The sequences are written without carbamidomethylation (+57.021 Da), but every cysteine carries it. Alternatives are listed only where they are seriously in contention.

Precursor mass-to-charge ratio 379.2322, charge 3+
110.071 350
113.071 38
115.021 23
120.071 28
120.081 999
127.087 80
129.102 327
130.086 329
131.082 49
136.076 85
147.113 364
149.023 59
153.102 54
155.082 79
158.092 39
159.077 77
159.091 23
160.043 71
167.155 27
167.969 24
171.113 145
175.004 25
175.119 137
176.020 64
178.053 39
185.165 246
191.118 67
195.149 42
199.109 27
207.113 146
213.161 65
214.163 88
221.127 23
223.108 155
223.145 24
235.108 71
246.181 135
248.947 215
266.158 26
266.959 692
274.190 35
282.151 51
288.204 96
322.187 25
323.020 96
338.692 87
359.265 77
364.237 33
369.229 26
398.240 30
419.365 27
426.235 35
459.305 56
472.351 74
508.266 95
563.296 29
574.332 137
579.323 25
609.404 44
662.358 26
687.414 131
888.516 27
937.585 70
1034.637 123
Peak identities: imm. H (110.071), y1-18 (129.102), y1-17 (130.086), y1 (147.113), a2 (171.113), b2 (199.109), y2 (246.181), y3 (359.265), internal-LHL (364.237), internal-PGTGL (426.235), y4 (472.351), internal-PGTGLH (563.296), y5 (609.404), y9 (937.585), y10 (1034.637)
Top hit: TPGTGLHLLVK - almost certain
Formula: C52H90N14O14
Explained intensity: 31%
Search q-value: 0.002
Residues whose order the peaks leave open: G3-L6

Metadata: Digestion of the proteins employed trypsin. Instrument for these spectra: Orbitrap Fusion. These are deconvoluted peaks, so an ion of higher charge, the precursor included, can appear at its 1+ m/z.